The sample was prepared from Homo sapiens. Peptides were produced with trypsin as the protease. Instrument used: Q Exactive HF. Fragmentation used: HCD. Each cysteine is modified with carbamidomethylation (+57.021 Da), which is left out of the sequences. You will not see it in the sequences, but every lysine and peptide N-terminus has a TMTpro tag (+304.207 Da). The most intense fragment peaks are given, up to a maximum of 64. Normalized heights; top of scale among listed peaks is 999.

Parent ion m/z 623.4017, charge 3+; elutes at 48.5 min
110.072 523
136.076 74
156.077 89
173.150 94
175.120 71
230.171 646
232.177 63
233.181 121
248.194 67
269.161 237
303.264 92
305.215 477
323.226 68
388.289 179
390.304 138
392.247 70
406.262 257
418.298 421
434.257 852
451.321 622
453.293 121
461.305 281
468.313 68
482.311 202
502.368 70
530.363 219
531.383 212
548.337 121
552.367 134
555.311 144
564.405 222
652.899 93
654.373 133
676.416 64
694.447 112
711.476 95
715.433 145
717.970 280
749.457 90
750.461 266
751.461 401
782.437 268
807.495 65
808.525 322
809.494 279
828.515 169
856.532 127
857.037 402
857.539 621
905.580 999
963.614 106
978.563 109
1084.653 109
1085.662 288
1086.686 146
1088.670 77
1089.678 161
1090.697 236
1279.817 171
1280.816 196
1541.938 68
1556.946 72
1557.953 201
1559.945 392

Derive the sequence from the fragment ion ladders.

The precursor m/z of 623.4017 at charge 3+ translates to a neutral mass of 1867.183 Da.

y series, C-terminal end first, starting from the mass of water plus a proton (19.018):
y1 451.321: +432.303 = K(+304.21)
y2 564.405: +113.084 = L/I
y3 711.476: +147.071 = F
y4 808.525: +97.049 = P
y5 905.580: +97.055 = P
Taking the last y ion from MH+ leaves 962.61 = a gap that this step does not resolve

b ladder (N-terminus first), start = proton (1.007):
b1 434.257: +433.250 = E with the terminal +304.21
b3 963.614: +529.357 = a gap consistent with K(+304.21) + P

Together the steps give E[529.357]PPFLK, with each open stretch written as its mass. L = Leu or Ile.

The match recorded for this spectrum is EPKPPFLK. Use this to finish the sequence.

The gap of 529.357 is PK(+304.21), calculated 529.355.
Peptide mass: 1867.175 Da (calculated).

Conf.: near certain
Interpreted peaks: y1 (451.32) | y2 (564.41) | y3 (711.48) | y4 (808.53) | y5 (905.58) | y5++ (453.29) | y7++ (717.97) | b1 (434.26) | b3 (963.61) | b3++ (482.31) | b6++ (652.90) | y3-NH3 (694.45) | a1 (406.26) | whole tag (305.22)